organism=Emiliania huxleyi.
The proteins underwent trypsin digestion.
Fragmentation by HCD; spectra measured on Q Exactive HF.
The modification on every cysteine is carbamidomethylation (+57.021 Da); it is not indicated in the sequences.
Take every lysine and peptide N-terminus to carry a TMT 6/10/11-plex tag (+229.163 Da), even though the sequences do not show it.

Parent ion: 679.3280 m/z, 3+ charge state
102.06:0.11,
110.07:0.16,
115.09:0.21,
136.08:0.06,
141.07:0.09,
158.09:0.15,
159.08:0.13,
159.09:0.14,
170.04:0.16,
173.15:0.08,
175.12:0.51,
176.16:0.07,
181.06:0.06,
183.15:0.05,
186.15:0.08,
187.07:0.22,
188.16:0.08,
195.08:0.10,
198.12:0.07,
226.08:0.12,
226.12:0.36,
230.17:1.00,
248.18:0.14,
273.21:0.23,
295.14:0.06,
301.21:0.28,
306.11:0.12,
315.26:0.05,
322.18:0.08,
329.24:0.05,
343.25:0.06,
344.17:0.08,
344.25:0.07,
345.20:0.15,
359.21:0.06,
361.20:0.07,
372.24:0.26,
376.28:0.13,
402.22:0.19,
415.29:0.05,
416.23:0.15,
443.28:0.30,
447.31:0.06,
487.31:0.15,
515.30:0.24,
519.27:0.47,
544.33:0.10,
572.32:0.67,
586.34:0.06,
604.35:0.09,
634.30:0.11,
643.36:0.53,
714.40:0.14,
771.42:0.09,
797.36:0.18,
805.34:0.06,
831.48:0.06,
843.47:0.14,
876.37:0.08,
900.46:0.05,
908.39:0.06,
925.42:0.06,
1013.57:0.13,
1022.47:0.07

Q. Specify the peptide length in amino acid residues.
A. It has 17 residues.

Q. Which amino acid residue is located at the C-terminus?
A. Residue: arginine (R).

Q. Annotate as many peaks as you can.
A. Imm-E 102.06, Imm-Y 136.08, internal GT-H2O 141.07, y1-NH3+ 158.09, internal GT 159.08, Imm-W 159.09, y1+ 175.12, internal GE 187.07, internal PQ-CO 198.12, internal PQ 226.12, whole tag 230.17, a1+ 273.21, b1+ 301.21, y2-NH3+ 344.17, a2+ 344.25, y2+ 361.20, b2+ 372.24, a3+ 415.29, b3+ 443.28, y4+ 519.27, a4+ 544.33, b4+ 572.32, y5+ 634.30, b5+ 643.36, b6+ 714.40, b7+ 771.42, y6+ 797.36, b8+ 900.46, y7-NH3+ 908.39, y7+ 925.42, y8+ 1022.47

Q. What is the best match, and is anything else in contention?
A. AAAEAAGENPQYDGTWR (very strong)

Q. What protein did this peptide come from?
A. Glutamyl-tRNA synthetase (EMIHUDRAFT_416006, R1C575), residues 166 to 182; number of other genes with the same peptide: 1.

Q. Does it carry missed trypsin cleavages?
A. Zero missed sites.